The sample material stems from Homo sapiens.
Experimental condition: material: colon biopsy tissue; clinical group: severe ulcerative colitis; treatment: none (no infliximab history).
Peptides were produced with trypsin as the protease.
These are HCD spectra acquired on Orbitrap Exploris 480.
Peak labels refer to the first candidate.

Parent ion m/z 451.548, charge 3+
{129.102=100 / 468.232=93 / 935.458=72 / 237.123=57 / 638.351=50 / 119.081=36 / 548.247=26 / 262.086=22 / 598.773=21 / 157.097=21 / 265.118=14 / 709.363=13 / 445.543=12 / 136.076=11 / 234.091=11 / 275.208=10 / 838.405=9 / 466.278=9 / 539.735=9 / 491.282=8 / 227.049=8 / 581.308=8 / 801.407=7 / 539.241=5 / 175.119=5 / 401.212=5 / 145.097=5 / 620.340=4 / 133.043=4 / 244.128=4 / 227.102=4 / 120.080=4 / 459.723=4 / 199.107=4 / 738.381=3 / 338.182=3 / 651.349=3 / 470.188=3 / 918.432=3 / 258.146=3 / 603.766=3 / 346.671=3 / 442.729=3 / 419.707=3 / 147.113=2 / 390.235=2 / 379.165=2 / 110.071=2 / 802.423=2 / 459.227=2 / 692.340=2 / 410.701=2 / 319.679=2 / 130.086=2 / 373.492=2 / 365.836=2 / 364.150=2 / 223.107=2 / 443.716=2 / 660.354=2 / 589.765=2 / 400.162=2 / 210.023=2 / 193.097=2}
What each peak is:
175.12  y1 +R
338.18  y2 +Y
466.28  y3 +K
581.31  y4 +D
709.36  y5 +Q
838.41  y6 +E
419.71  y6++
935.46  y7 +P
468.23  y7++
548.25  y8++ +C(cam)
365.84  y8+++
598.77  y9++ +T
157.10  b2 +GV
258.15  b3 +T
589.77  b10++
692.34  y5-NH3
346.67  y5-NH3++
410.70  y6-H2O++
918.43  y7-NH3
459.23  y7-H2O++
459.72  y7-NH3++
539.24  y8-H2O++
539.74  y8-NH3++
400.16  b4-H2O
129.10  a2
445.54  precursor-H2O+++
199.11  int. PE-CO
227.10  int. PE
234.09  int. TC(cam)-CO
244.13  int. DK
262.09  int. TC(cam)
470.19  int. PEQD
133.04  immonium C(cam)
136.08  immonium Y
Sequence: GVTC(cam)PEQDKYR
How sure: confident
Chemical formula: C56H89N17O20S | Calculated mass: 1351.6190 Da | Explained intensity: 67% | Bond coverage: 9 of 10 | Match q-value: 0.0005 | Precursor neutral mass: 1351.622 Da | Residues whose order the peaks leave open: G1-V2